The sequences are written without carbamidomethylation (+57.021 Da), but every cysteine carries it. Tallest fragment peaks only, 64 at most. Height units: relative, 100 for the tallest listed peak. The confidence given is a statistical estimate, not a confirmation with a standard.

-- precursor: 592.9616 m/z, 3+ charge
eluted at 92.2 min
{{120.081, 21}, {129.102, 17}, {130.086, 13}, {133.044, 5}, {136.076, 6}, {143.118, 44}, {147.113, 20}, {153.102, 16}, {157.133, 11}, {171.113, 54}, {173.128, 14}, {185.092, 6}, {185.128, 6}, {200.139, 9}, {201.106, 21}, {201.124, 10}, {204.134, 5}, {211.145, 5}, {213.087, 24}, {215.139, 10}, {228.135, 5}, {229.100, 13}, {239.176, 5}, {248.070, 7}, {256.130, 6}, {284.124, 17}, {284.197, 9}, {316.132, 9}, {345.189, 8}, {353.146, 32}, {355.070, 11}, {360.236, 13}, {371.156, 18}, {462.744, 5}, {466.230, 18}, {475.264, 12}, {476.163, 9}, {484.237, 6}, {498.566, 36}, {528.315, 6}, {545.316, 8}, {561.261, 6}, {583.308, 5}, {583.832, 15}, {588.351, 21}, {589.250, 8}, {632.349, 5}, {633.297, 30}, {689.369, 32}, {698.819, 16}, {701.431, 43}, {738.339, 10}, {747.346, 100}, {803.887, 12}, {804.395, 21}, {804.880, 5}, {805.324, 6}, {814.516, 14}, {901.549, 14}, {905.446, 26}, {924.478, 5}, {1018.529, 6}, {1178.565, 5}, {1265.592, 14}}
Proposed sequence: AVIPMSCITN(deam)GSGANRK (very strong, 99%)
Elemental formula: C72H125N23O25S2; Calculated monoisotopic mass: 1775.8658 Da; Share of listed intensity explained: 60%; Protein's organism: Homo sapiens; Measured neutral mass: 1775.863 Da
What each peak is:
ion	m/z
y(1)-H2O	129.102
y(1)-NH3	130.086
immonium C(cam)	133.044
a(2)	143.118
y(1)	147.113
b(2)-H2O	153.102
b(2)	171.113
int. PM-CO	201.106
int. IP	211.145
int. IT	215.139
int. PM	229.100
int. SC	248.070
b(3)	284.197
int. PMS	316.132
y(7) 2+	345.189
int. PMSC	476.163
y(14) 3+	498.566
y(5)	545.316
int. PMSCI	589.250
y(6)	632.349
y(12) 2+	633.297
y(7)	689.369
y(13) 2+	698.819
y(14)-H2O 2+	738.339
y(14) 2+	747.346
y(15) 2+	803.887
y(8)	804.395
y(9)	905.446
y(10)	1018.529
y(11)	1178.565
y(12)	1265.592

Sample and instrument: Sampled organism(s): Homo sapiens. The sample: method: Q Exactive, LC-MS/MS. The sample was digested using trypsin. The method of fragmentation was HCD.